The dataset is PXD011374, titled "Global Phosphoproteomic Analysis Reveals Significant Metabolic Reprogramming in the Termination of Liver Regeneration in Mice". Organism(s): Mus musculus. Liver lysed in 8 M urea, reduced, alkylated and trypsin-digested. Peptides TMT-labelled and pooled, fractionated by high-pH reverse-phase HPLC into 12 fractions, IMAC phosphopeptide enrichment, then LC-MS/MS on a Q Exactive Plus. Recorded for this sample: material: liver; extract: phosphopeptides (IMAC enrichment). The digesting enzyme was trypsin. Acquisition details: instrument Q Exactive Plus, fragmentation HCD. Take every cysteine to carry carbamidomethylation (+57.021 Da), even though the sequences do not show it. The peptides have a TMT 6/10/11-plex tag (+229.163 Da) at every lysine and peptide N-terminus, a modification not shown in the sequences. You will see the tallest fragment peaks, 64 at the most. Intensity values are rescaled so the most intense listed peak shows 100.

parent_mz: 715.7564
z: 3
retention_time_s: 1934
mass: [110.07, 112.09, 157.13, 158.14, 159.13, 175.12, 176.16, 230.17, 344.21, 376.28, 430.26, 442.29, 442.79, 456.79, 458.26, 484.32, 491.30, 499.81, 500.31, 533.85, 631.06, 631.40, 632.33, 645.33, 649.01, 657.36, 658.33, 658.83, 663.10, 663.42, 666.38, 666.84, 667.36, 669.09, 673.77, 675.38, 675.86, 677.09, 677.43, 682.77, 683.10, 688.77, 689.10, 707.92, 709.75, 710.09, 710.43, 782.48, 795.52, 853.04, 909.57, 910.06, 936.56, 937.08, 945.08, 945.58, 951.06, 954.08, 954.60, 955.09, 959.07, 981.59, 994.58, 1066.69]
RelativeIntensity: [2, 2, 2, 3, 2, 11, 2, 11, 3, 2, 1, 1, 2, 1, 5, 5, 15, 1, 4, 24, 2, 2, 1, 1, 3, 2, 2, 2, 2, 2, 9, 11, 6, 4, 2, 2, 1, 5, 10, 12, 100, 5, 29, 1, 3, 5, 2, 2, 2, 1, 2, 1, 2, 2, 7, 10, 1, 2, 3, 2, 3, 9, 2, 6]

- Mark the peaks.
  175.12: y_1 +R
484.32: y_4 +PIV
1066.69: y_7 +PQK
533.85: y_7^2
344.21: b_1 +N
458.26: b_2 +N
456.79: b_4^2 +PK
795.52: y_10-98^2
981.59: b_5-98
491.30: b_5-98^2
782.48: b_8-98^2
937.08: b_11-98^2
430.26: a_2
683.10: parent-98^3
709.75: parent-18^3
710.09: parent-17^3
112.09: Imm-R-17
230.17: cleaved tag

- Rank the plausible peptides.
  - NNPKS(ph)PQKPIVR, probability 99%

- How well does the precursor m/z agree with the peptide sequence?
  Since the calculated m/z is 715.7553, the error works out to +1.6 ppm.

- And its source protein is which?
  Serine/threonine-protein kinase B-raf (Braf, P28028), residues 131 to 142.

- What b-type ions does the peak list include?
  b1, b2 and b4.